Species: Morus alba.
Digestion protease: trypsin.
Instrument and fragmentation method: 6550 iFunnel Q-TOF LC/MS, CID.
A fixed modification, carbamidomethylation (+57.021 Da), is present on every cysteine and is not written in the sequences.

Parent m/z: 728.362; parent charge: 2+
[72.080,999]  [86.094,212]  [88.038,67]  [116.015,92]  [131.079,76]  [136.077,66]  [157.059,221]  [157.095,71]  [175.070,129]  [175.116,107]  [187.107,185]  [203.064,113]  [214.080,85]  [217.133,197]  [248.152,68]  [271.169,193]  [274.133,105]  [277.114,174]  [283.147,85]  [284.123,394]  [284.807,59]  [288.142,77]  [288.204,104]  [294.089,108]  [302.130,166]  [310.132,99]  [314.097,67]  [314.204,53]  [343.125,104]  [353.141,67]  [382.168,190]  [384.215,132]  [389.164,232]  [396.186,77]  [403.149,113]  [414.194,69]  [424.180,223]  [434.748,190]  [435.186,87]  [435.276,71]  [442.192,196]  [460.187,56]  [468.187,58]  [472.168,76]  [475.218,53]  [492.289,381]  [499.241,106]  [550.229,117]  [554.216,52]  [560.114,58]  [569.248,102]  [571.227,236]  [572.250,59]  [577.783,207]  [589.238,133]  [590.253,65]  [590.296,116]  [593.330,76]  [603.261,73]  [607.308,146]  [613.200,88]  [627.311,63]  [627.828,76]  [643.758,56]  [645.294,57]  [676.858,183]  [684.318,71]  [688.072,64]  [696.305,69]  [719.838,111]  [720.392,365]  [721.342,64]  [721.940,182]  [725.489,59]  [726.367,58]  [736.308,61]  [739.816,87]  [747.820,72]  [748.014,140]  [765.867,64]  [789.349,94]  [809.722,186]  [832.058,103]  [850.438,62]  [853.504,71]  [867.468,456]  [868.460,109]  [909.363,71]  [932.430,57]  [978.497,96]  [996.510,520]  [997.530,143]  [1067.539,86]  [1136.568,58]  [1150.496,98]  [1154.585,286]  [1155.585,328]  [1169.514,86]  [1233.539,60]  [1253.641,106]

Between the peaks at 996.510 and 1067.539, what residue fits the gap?
Gap: 71.029 | Match: alanine (A) | Residue mass: 71.037

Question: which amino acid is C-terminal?
Arginine, written R.

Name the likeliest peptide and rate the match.
DSVSAEFLDGFLR
How sure: near certain

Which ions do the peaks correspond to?
175.116: y1; 288.204: y2; 435.276: y3; 492.289: y4; 607.308: y5; 720.392: y6; 867.468: y7; 996.510: y8; 1067.539: y9; 1154.585: y10; 577.783: y10²⁺; 1253.641: y11; 203.064: b2; 302.130: b3; 389.164: b4; 589.238: b6; 736.308: b7; 271.169: y2-NH3; 590.296: y5-NH3; 850.438: y7-NH3; 978.497: y8-H2O; 1136.568: y10-H2O; 284.123: b3-H2O; 442.192: b5-H2O; 571.227: b6-H2O; 1150.496: b11-H2O; 88.038: a1; 175.070: a2; 274.133: a3; 719.838: precursor-NH3²⁺; 187.107: internal SV; 277.114: internal EF; 435.186: internal SAEF; 72.080: imm. V; 86.094: imm. L/I; 1155.585: y10 iso1